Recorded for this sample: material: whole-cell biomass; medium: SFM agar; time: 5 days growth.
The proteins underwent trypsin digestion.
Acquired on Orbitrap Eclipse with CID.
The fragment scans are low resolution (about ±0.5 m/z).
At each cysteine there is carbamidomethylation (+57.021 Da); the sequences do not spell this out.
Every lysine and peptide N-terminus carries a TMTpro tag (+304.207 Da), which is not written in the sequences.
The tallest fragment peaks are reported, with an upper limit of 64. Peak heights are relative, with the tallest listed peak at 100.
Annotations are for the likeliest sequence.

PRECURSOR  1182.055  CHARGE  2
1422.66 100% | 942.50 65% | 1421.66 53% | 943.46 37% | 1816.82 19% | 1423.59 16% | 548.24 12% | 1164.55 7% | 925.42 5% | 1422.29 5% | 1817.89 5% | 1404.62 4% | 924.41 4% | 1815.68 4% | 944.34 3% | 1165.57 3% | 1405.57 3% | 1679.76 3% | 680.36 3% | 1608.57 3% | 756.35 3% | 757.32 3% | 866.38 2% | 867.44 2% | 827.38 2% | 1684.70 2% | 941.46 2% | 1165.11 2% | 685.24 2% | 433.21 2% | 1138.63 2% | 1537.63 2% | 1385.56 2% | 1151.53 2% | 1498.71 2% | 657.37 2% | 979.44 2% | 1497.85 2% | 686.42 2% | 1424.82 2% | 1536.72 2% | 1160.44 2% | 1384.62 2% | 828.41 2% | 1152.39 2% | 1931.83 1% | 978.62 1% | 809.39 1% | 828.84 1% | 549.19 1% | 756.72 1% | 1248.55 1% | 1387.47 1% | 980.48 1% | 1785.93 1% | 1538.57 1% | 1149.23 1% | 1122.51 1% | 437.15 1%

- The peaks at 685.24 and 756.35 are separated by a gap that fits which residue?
  The difference is 71.11, which corresponds to alanine (A), residue mass 71.04.

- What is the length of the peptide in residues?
  19 residues.

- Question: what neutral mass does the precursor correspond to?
  2362.095 Da, i.e. (m/z − 1.00728) × 2.

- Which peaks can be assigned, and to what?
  {"y6": 680.36, "y8 +GE": 866.38, "y11 +GQI": 1164.55, "y13 +PC": 1421.66, "y17": 1815.68, "b1 +Q": 433.21, "b2 +D": 548.24, "b3 +H": 685.24, "b4 +A": 756.35, "b5 +A": 827.38, "b6 +D": 942.50, "b10": 1384.62, "y13-NH3": 1404.62, "b6-H2O": 924.41, "b6-NH3": 925.42, "a3": 657.37, "b2 iso1": 549.19, "b5 iso1": 828.41, "b6 iso1": 943.46, "y13-NH3 iso1": 1405.57}

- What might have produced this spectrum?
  {"QDHAADPCGQIGETAAFDR": "very strong"}

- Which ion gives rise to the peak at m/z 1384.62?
  The ion observed at m/z 1384.62 is b10. It represents the first 10 residues (QDHAADPCGQ), charge 1+.

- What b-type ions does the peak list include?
  b1, b2, b3, b4, b5, b6 and b10.

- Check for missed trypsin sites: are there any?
  No site was missed.

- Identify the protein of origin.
  Alkaline phosphatase (KY5_4199c, A0A291QCJ4), residues 340 to 358.